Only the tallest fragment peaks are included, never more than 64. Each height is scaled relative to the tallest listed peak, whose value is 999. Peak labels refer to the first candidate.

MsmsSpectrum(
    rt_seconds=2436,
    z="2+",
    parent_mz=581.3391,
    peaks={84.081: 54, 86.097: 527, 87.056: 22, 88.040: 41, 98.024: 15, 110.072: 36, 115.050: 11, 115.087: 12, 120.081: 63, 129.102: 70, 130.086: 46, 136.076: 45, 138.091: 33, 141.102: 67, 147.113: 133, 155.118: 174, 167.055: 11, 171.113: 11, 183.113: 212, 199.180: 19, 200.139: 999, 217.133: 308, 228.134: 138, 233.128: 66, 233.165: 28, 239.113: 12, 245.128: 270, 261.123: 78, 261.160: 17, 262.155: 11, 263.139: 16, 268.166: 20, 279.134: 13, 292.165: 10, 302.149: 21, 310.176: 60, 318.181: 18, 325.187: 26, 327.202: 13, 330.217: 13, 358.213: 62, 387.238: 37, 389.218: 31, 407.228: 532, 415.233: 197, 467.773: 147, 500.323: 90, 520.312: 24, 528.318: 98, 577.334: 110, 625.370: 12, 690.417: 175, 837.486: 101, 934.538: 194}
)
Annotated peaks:
- 147.113: y1
- 310.176: y2
- 407.228: y3
- 520.312: y4
- 577.334: y5
- 690.417: y6
- 837.486: y7
- 934.538: y8
- 467.773: y8^2+
- 228.134: b2
- 325.187: b3
- 129.102: y1-H2O
- 130.086: y1-NH3
- 292.165: y2-H2O
- 389.218: y3-H2O
- 87.056: a1
- 200.139: a2
- 171.113: int(IG)
- 217.133: int(PF-CO)
- 233.128: int(PY-CO)
- 233.165: int(FI-CO)
- 245.128: int(PF)
- 261.123: int(PY)
- 261.160: int(FI)
- 268.166: int(GIP)
- 318.181: int(FIG)
- 358.213: int(LPF)
- 415.233: int(PFIG)
- 528.318: int(PFIGI)
- 625.370: int(PFIGIP)
- 84.081: imm. K-NH3
- 86.097: imm. L/I
- 120.081: imm. F
- 136.076: imm. Y
Peptide candidates:
1. NLPFIGIPYK: 99%
PTMs: none; Elemental formula: C58H88N12O13; Mass error: +3.7 ppm; Explained intensity: 85%; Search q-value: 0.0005; Organism: Coprothermobacter proteolyticus; Observed mass: 1160.664 Da; Order taken from the database: N1-L2

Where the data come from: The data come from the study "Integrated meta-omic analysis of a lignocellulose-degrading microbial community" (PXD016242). Recorded for this sample: organism: SEM1b microbial consortium (Ruminiclostridium thermocellum, Coprothermobacter proteolyticus, Methanothermobacter thermautotrophicus and others); material: cells from culture; medium: spruce cellulose medium; time: 13 h. The protease used was trypsin. Instrument used: Q Exactive. Fragmentation used: HCD.